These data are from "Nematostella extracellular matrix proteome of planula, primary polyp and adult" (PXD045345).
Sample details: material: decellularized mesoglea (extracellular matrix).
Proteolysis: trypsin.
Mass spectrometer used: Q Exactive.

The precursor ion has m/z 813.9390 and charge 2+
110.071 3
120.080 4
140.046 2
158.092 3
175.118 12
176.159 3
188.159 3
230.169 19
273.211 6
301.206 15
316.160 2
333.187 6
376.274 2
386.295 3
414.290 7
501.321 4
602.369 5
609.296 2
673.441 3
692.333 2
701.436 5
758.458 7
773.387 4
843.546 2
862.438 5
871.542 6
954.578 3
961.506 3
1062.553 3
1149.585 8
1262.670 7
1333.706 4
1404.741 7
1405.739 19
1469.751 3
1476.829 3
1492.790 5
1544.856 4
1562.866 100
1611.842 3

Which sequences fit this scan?
[TMT6plex]-ALSTVGLM[Oxidation]FESAR
Assignment confidence: confident

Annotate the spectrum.
imm(F) 120.080 | y1-NH3 158.092 | y1 175.118 | whole tag 230.169 | a1 273.211 | b1 301.206 | y3-NH3 316.160 | y3 333.187 | a2 386.295 | b2 414.290 | b3 501.321 | b4 602.369 | y5 609.296 | a5 673.441 | y6-CH4SO 692.333 | b5 701.436 | b6 758.458 | a7 843.546 | y8-CH4SO 862.438 | b7 871.542 | b8-CH4SO 954.578 | y9-CH4SO 961.506 | y10-CH4SO 1062.553 | y11-CH4SO 1149.585 | y12-CH4SO 1262.670

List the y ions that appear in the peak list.
y1, y3 and y5.

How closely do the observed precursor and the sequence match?
The calculated m/z equals 813.9398; accordingly, the error equals -0.9 ppm.